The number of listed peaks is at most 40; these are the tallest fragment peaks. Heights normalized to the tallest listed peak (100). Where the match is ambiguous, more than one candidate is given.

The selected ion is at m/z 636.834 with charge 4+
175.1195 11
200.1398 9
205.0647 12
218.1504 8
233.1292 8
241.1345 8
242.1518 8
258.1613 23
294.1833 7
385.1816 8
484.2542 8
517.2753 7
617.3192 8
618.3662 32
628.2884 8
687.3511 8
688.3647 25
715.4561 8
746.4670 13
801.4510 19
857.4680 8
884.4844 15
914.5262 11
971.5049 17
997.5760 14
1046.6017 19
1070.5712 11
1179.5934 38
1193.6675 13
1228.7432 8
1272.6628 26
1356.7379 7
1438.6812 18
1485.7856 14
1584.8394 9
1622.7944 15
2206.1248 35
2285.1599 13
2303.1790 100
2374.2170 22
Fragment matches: 242.1518: b_3, 294.1833: y_2, 618.3662: y_5, 746.4670: y_6, 1046.6017: y_9, 1193.6675: y_10, 1272.6628: p++, 1356.7379: y_11, 1485.7856: y_12, 1584.8394: y_13, 2206.1248: y_18, 2285.1599: y_19-H2O, 2303.1790: y_19, 2374.2170: y_20
Rank 1: VAAPSEYNKVEYFSNVKPNLFK
Posterior probability: 0.99
Modified residues: none
Chemical formula: C119H178N28O34
Intensity explained: 49%
Backbone bonds with an ion: 11 of 21
Protein match: Ubiquinol oxidase subunit 2 (cyoA, A0A7H8UJZ9)
Protein's organism: Enterobacter cloacae
Neutral mass: 2543.307 Da

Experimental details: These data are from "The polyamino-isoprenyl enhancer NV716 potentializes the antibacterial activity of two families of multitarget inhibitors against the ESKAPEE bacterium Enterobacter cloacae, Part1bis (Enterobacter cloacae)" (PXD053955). Origin (species): Enterobacter cloacae. Experimental condition: strain: ATCC 23355; material: cell lysate; extract: streptavidin enrichment of click-labelled proteins. The proteins had been digested by trypsin. Measured on Q Exactive Plus. Fragment m/z values are singly charged equivalents where a charge could be assigned, and as recorded otherwise.